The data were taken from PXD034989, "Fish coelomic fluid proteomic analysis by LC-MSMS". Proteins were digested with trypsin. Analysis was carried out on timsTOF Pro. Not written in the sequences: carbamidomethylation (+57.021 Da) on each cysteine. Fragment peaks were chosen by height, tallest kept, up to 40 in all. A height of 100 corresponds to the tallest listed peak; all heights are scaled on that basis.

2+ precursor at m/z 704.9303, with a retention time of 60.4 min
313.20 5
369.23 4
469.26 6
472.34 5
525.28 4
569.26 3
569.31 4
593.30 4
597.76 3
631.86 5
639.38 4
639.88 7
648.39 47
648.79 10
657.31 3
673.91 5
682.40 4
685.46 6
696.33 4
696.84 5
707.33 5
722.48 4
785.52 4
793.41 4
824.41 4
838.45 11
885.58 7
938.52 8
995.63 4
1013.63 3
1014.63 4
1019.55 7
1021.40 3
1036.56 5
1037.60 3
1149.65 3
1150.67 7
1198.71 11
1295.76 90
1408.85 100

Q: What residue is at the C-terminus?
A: The residue is lysine (K).

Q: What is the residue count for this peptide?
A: The peptide has 13 residues.

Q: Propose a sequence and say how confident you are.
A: {"IPGQQTVNVVLIK": 0.99}

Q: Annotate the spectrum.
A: 1408.85: parent, 1295.76: y12, 648.39: y12^2, 838.45: b8, 1198.71: y11, 1019.55: b10-NH3, 639.88: y12-NH3^2, 885.58: y8, 685.46: y6, 1036.56: b10, 472.34: y4, 639.38: y12-H2O^2, 995.63: y9-H2O, 1014.63: y9 iso1, 1013.63: y9, 1149.65: b11

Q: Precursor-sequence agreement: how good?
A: The calculated m/z equals 704.9298; accordingly, the error equals +0.8 ppm.

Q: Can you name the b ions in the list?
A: b8, b10 and b11.

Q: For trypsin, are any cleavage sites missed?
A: None present.